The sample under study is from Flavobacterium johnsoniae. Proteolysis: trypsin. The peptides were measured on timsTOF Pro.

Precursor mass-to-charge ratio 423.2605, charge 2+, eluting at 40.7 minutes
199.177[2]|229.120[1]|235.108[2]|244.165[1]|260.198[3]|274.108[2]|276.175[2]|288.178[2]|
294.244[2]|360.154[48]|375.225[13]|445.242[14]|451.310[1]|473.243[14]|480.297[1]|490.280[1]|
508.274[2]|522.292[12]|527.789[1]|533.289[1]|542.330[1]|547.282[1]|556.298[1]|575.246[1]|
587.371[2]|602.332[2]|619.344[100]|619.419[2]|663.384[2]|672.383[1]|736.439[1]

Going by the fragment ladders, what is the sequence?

Precursor m/z 423.2605, charge 2+, neutral mass 844.506 Da.

y series | from C-terminus | start H2O + H+ (19.018):
y2 260.198: +241.180 = maybe K + L/I; order not shown
y3 375.225: +115.027 = D
y4 522.292: +147.067 = F
y5 619.344: +97.052 = P
Remaining mass between the last y ion and MH+: 226.17 = a mass that would fit L/I + L/I

Result: {226.17}PFD{241.180}, incomplete where a mass is shown.

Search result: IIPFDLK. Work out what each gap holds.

226.17 = II (calculated 226.168)
241.180 = LK (calculated 241.179)
Peptide mass: 844.506 Da (calculated).

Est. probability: 95%
Peaks accounted for: 619.344: y5 | 360.154: int PFD | 473.243: int IPFD | 375.225: y3 | 522.292: y4 | 260.198: y2 | 199.177: a2 | 229.120: int DL